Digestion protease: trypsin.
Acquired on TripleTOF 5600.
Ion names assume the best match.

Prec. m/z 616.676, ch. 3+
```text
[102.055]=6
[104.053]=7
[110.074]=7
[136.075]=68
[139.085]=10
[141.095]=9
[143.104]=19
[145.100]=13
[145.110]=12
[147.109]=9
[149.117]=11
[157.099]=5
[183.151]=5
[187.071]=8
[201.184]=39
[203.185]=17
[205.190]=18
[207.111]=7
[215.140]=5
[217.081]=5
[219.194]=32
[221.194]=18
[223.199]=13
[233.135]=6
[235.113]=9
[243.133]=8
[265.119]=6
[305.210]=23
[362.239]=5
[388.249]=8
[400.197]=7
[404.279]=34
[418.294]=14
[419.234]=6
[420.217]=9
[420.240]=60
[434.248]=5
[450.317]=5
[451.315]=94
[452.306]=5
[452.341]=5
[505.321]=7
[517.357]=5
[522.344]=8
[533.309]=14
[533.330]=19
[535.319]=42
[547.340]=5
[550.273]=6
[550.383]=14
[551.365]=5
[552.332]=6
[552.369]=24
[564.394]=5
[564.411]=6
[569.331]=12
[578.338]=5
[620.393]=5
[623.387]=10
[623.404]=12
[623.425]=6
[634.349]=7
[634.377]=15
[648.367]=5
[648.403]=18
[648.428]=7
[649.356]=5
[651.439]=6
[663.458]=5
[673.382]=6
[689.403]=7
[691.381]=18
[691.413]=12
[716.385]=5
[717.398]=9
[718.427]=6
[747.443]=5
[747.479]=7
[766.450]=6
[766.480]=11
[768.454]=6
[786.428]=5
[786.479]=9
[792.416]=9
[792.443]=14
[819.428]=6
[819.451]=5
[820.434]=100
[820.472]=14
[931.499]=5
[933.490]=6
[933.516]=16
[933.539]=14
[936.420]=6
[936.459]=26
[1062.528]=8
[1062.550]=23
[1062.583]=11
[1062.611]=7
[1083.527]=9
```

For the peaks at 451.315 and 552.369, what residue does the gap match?
They sit 101.054 apart, and that matches threonine (T) (residue mass 101.048).

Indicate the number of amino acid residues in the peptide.
Residue count: 11.

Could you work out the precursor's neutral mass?
By the relation M = (m/z − 1.00728) × 3, M is 1847.006 Da.

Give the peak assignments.
mz,ion
451.315,y1 +K(itraq8)
552.369,y2 +T
623.404,y3 +A
786.479,y4 +Y
420.240,b1 +(itraq8)-D
533.330,b2 +L
634.377,b3 +T
691.381,b4 +G
820.434,b5 +E
933.516,b6 +L
1062.550,b7 +E
768.454,y4-H2O
649.356,y9-H2O++
673.382,b4-H2O
505.321,a2
792.443,a5
102.055,imm(E)
136.075,imm(Y)

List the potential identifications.
(itraq8)-DLTGELEYATK(itraq8) (confidence 99%)

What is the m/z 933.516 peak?
m/z 933.516 is identified as b6, representing the first 6 residues (DLTGEL), charge 1+.

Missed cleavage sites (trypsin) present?
No site was missed.

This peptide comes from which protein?
PITH domain-containing protein (A0ABI8AMQ4), residues 237 to 247; the same sequence is also encoded elsewhere (other genes: 1).